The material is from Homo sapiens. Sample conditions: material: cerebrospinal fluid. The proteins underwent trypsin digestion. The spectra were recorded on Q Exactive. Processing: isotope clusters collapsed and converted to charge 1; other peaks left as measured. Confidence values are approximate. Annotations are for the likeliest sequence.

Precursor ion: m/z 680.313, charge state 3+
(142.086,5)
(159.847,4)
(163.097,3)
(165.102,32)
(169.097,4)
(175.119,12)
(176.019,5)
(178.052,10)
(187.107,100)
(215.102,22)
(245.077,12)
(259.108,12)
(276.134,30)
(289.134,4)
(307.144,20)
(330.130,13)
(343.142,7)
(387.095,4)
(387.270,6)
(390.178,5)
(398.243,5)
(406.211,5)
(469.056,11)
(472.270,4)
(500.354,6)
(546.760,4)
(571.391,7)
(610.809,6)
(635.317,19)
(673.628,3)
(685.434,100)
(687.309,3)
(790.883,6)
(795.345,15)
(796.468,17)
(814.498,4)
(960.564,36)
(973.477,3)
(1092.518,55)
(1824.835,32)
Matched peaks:
187.107,a2
215.102,b2
245.077,int(DE)
289.134,y2-H2O
307.144,y2
330.130,b3
406.211,y3
546.760,y10++
610.809,y11++
635.317,y6
790.883,y14++
795.345,y7
1092.518,y10
1824.835,y16
Peptide call: DVDEC(+57.02)SLKPSIC(+57.02)GTAVC(+57.02)K 0.99
Mods: carbamidomethylation on C5, carbamidomethylation on C12 and carbamidomethylation on C17; Bonds covered: 9 of 17; Species: Homo sapiens; Neutral mass: 2037.917 Da; Order not fixed by the main ion series: D1-V2, C5-L7, P9-I11, G13-A15, C17-K18